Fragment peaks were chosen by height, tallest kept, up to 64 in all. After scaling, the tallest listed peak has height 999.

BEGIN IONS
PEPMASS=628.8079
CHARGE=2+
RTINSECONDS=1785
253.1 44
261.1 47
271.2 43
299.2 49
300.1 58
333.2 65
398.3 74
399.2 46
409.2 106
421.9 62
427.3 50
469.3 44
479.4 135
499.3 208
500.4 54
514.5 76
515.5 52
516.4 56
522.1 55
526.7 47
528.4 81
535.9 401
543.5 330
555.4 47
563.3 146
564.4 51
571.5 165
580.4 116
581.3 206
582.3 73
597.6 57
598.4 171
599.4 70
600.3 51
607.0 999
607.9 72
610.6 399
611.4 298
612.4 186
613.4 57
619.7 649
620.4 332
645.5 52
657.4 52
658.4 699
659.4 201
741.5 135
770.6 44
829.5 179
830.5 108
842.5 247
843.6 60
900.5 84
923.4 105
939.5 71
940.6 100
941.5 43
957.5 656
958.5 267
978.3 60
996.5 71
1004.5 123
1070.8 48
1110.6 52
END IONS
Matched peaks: 261.1 y(2) | 300.1 b(3) | 398.3 y(3) | 421.9 y(7)^2+ | 479.4 y(8)^2+ | 499.3 y(4) | 500.4 y(4) iso1 | 516.4 b(5) | 535.9 y(9)^2+ | 571.5 y(10)^2+ | 612.4 y(5) | 613.4 y(5) iso1 | 619.7 p-18^2+ | 741.5 y(6) | 842.5 y(7) | 843.6 y(7) iso1 | 939.5 y(8)-18 | 940.6 y(8)-17 | 941.5 y(8)-17 iso1 | 957.5 y(8) | 958.5 y(8) iso1 | 996.5 b(9) | 1110.6 b(10)
Peptide call: DAIDTEITHNK (high, 99%)
Chemical formula: C52H85N15O21; Calculated monoisotopic mass: 1255.6044 Da; Precursor mass error: -2.5 ppm; Share of listed intensity explained: 39%; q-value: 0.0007; Source protein: GTPase Der (der, A0A1M5TDK7); Organism: Butyrivibrio fibrisolvens; Measured neutral mass: 1255.601 Da

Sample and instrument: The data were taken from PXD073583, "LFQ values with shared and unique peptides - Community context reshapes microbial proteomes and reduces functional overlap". Sample details: medium: YCFA medium. Protein cleavage by trypsin. Precursor fragmentation: CID. Low-resolution MS/MS; allow 0.5 m/z on fragment masses.